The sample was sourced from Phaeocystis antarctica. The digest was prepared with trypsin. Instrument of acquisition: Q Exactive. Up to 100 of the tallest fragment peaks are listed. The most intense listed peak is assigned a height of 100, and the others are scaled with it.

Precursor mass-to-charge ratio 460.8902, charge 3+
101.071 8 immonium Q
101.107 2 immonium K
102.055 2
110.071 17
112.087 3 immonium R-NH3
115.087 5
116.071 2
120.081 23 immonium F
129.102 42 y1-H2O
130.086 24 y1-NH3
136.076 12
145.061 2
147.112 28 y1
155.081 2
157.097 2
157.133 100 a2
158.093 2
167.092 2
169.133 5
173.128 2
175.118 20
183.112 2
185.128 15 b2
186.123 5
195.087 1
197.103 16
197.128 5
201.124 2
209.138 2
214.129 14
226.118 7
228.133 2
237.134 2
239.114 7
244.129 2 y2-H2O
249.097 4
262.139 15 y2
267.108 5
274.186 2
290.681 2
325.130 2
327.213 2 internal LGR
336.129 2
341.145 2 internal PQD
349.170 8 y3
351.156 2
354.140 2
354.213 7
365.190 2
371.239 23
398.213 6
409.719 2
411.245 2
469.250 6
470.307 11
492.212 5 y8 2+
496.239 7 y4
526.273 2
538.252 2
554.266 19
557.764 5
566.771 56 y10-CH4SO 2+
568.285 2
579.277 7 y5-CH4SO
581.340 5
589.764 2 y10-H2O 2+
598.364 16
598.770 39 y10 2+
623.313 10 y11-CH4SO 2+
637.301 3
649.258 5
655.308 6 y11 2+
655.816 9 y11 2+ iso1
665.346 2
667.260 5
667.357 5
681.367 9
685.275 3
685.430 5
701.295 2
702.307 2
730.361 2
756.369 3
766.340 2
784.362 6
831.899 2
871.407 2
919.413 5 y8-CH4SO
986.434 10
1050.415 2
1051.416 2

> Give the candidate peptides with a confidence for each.
ALGRPQDM[Oxidation]FSDK
Reliability: secure

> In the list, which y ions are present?
y1, y2, y3, y4, y8, y10 and y11.

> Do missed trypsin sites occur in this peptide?
It has none.

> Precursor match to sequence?
Since the calculated m/z is 460.8907, the error works out to -1.1 ppm.

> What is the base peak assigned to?
What appears at m/z 157.133 is a2, namely the first 2 residues (AL), charge 1+, minus CO.